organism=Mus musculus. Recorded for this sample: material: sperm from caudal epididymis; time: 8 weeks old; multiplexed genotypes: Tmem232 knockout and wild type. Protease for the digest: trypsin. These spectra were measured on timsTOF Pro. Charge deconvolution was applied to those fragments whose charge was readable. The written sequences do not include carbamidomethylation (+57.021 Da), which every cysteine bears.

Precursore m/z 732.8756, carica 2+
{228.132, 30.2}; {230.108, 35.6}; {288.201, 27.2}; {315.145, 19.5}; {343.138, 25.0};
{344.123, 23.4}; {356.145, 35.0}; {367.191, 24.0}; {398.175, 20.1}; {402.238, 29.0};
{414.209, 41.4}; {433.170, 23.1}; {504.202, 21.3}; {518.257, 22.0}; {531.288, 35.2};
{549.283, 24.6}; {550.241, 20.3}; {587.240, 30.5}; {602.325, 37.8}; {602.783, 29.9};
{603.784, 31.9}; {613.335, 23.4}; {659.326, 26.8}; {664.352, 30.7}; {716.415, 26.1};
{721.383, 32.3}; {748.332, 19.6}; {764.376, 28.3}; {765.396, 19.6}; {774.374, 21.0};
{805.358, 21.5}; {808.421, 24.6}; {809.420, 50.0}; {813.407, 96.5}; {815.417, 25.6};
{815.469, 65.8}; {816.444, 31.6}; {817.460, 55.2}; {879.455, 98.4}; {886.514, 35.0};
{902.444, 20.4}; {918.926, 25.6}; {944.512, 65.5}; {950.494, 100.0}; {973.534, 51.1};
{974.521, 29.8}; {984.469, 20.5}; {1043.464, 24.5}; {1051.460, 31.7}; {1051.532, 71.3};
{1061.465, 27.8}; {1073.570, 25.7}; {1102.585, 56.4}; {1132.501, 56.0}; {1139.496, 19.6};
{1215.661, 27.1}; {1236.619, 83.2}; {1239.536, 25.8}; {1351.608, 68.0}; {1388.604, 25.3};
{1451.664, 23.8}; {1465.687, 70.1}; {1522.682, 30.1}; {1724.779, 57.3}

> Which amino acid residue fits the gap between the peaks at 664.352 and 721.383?
The spacing of 57.031 matches glycine (G), whose residue mass is 57.021.

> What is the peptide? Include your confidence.
VQWTAASGPVTGYK
Reliability: 99%

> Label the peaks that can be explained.
367.191 -> y3+ | 664.352 -> y6+ | 721.383 -> y7+ | 808.421 -> y8+ | 879.455 -> y9+ | 950.494 -> y10+ | 1051.532 -> y11+ | 228.132 -> b2+ | 414.209 -> b3+